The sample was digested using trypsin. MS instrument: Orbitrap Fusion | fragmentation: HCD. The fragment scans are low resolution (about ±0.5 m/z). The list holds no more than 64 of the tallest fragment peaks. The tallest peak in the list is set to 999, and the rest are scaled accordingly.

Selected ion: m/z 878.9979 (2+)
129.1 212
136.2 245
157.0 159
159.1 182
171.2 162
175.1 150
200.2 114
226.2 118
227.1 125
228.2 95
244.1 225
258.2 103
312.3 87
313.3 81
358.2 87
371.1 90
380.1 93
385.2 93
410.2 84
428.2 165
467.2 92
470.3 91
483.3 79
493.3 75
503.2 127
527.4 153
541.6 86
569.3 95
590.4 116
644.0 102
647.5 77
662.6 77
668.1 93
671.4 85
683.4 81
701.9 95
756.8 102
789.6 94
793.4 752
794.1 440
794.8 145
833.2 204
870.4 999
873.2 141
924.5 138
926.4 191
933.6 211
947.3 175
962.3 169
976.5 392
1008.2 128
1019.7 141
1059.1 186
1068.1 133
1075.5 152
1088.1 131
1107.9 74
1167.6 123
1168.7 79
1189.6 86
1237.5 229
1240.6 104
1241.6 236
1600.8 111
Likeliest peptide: RILSVLLENESGALSR 99%
Calculated monoisotopic mass: 1755.9843 Da; Explained intensity: 26%; Measured neutral mass: 1755.981 Da
Fragment annotation: y1 +R 175.1, y5 503.2, y6 +S 590.4, y8 +NE 833.2, y9 +E 962.3, y10 +L 1075.5, y15 1600.8, b4 470.3, b5 +V 569.3, b8 +LLE 924.5, b10 +NE 1167.6, y1-18 157.0, y2-18 244.1, y3-17 358.2, y4-18 428.2, b11-17 1237.5, b12-18^2+ 647.5, a1 129.1, b10 M+1 1168.7